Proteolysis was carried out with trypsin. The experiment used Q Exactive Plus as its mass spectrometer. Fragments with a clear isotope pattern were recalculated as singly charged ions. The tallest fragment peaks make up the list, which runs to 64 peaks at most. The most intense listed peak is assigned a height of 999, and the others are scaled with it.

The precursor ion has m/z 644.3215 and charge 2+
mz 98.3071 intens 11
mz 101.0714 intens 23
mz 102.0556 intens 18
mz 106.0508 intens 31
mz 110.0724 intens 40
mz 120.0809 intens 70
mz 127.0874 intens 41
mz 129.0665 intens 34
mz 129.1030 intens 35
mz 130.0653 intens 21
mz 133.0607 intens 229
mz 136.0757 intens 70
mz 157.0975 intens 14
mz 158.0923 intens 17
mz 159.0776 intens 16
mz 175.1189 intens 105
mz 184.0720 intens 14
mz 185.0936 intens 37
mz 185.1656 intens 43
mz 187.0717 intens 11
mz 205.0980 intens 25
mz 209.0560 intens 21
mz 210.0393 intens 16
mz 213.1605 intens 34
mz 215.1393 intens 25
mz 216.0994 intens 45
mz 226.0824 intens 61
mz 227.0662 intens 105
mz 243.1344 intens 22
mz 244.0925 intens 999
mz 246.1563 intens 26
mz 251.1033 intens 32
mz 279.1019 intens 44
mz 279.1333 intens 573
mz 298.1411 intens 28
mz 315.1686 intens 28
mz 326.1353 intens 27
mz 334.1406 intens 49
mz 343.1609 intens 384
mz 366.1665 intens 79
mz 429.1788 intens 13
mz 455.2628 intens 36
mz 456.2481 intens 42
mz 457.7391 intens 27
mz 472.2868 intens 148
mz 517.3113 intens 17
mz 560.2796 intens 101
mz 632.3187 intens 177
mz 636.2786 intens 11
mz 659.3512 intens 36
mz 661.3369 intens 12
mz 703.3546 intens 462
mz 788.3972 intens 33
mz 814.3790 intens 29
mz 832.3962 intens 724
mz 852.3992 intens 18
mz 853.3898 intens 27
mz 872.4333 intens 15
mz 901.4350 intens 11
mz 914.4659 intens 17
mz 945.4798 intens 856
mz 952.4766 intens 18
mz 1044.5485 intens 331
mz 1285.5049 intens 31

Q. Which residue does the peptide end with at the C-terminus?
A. R, that is, arginine.

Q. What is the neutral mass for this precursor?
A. Evaluating 2 × (m/z − 1.00728) gives 1286.628 Da.

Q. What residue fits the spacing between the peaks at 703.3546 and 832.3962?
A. A residue mass of 129.0426, that of glutamate (E), matches the observed gap of 129.0416.

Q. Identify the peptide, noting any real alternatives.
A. DQVLEAC[Carbamidomethyl]PTVR - 99%

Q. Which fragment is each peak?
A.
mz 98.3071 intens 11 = n/a
mz 101.0714 intens 23 = immonium Q
mz 102.0556 intens 18 = immonium E
mz 106.0508 intens 31 = n/a
mz 110.0724 intens 40 = n/a
mz 120.0809 intens 70 = n/a
mz 127.0874 intens 41 = n/a
mz 129.0665 intens 34 = n/a
mz 129.1030 intens 35 = n/a
mz 130.0653 intens 21 = n/a
mz 133.0607 intens 229 = n/a
mz 136.0757 intens 70 = n/a
mz 157.0975 intens 14 = n/a
mz 158.0923 intens 17 = y1-NH3
mz 159.0776 intens 16 = n/a
mz 175.1189 intens 105 = y1
mz 184.0720 intens 14 = n/a
mz 185.0936 intens 37 = n/a
mz 185.1656 intens 43 = int(VL-CO)
mz 187.0717 intens 11 = n/a
mz 205.0980 intens 25 = n/a
mz 209.0560 intens 21 = n/a
mz 210.0393 intens 16 = n/a
mz 213.1605 intens 34 = int(VL)
mz 215.1393 intens 25 = int(LE-CO)
mz 216.0994 intens 45 = a2
mz 226.0824 intens 61 = b2-H2O
mz 227.0662 intens 105 = b2-NH3
mz 243.1344 intens 22 = int(LE)
mz 244.0925 intens 999 = b2
mz 246.1563 intens 26 = n/a
mz 251.1033 intens 32 = n/a
mz 279.1019 intens 44 = n/a
mz 279.1333 intens 573 = n/a
mz 298.1411 intens 28 = n/a
mz 315.1686 intens 28 = a3
mz 326.1353 intens 27 = b3-NH3
mz 334.1406 intens 49 = n/a
mz 343.1609 intens 384 = b3
mz 366.1665 intens 79 = n/a
mz 429.1788 intens 13 = n/a
mz 455.2628 intens 36 = y4-NH3
mz 456.2481 intens 42 = b4
mz 457.7391 intens 27 = n/a
mz 472.2868 intens 148 = y4
mz 517.3113 intens 17 = n/a
mz 560.2796 intens 101 = n/a
mz 632.3187 intens 177 = y5
mz 636.2786 intens 11 = n/a
mz 659.3512 intens 36 = n/a
mz 661.3369 intens 12 = n/a
mz 703.3546 intens 462 = y6
mz 788.3972 intens 33 = n/a
mz 814.3790 intens 29 = y7-H2O
mz 832.3962 intens 724 = y7
mz 852.3992 intens 18 = n/a
mz 853.3898 intens 27 = n/a
mz 872.4333 intens 15 = n/a
mz 901.4350 intens 11 = n/a
mz 914.4659 intens 17 = n/a
mz 945.4798 intens 856 = y8
mz 952.4766 intens 18 = n/a
mz 1044.5485 intens 331 = y9
mz 1285.5049 intens 31 = n/a

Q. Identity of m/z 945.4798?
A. m/z 945.4798, ion y8, the last 8 residues (LEACPTVR), charge 1+.

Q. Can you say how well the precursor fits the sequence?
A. Theoretical m/z = 644.3217, thus error = -0.3 ppm.

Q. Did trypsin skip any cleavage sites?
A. The peptide contains none.